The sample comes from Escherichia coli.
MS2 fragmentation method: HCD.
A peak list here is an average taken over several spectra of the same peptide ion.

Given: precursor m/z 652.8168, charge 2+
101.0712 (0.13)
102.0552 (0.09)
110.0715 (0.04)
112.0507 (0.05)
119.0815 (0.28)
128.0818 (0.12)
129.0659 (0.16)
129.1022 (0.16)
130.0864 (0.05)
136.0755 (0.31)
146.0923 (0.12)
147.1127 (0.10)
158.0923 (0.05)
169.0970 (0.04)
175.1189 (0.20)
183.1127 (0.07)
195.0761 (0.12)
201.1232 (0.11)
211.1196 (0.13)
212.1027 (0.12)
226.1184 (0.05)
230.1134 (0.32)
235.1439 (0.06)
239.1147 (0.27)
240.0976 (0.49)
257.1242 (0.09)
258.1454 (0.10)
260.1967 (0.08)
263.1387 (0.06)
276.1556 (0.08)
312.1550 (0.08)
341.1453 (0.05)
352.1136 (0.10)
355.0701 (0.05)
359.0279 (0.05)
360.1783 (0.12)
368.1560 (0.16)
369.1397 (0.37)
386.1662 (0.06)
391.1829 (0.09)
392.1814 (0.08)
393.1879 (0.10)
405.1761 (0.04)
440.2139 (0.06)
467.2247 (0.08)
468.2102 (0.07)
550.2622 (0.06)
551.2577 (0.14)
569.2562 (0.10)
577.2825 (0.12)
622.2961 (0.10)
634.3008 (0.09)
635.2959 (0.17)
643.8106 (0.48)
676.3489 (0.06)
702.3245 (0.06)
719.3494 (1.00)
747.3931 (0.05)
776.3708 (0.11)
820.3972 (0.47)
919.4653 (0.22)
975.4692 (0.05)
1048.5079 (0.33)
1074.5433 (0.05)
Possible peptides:
* QQEVTPAGTSMR, high
Molecular formula: C52H89N17O20S | Explained intensity: 65% | Backbone bonds with an ion: 8 of 11 | Order not fixed by the main ion series: G8-T9, S10-M11
What each peak is: 101.07 = a1, 102.06 = imm E, 129.07 = AG internal, 158.09 = y1-NH3, 169.10 = PA internal, 175.12 = y1, 183.11 = VT-H2O internal, 201.12 = VT internal, 212.10 = AGT-H2O internal, 226.12 = PAG internal, 230.11 = AGT internal, 239.11 = b2-H2O, 240.10 = b2-NH3, 257.12 = b2, 360.18 = y7(2+), 368.16 = b3-H2O, 369.14 = b3-NH3, 386.17 = b3, 393.19 = y3, 467.22 = b4-H2O, 468.21 = b4-NH3, 551.26 = y5, 569.26 = b5-NH3, 622.30 = y6, 643.81 = precursor-H2O(2+), 702.32 = y7-NH3, 719.35 = y7, 820.40 = y8, 919.47 = y9, 1048.51 = y10